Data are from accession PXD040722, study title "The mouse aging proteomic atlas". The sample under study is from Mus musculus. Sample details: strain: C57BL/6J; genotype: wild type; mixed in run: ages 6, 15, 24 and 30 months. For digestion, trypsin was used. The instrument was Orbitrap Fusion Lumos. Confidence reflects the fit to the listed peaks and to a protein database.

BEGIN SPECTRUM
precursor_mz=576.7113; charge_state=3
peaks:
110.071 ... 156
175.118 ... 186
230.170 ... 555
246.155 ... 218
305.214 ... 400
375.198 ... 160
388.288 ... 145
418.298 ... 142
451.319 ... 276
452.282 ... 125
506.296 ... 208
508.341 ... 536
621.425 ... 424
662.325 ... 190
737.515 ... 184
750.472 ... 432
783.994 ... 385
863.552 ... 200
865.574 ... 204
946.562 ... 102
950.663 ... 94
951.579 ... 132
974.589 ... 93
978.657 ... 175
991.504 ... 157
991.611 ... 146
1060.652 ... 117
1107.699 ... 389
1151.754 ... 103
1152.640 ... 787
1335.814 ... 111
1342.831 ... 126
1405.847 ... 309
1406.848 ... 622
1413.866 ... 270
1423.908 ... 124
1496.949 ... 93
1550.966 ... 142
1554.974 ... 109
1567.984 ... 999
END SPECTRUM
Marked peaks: y1 +K[+304.2071] at 451.319, y2 +G at 508.341, y3 +L at 621.425, y4 +E at 750.472, y5 +L at 863.552, y6 +Q at 991.611, b1 +[+304.2071]-K[+304.2071] at 737.515, b2 +Q at 865.574, b3 +L at 978.657, b4 +E at 1107.699, y6-NH3 at 974.589, a3 at 950.663, tag ion at 305.214
Candidate: [+304.2071]-K[+304.2071]QLELGK[+304.2071], 99%
Modified residues: a TMTpro tag on the N-terminus, a TMTpro tag on K1 and a TMTpro tag on K7
Theoretical neutral mass: 1727.1127 Da
Error: -0.4 ppm
Explained intensity: 34%
Bonds covered: 6 of 6
From protein: Alpha-1-acid glycoprotein 1 (Orm1, Q60590)
Protein's organism: Mus musculus
Measured neutral mass: 1727.112 Da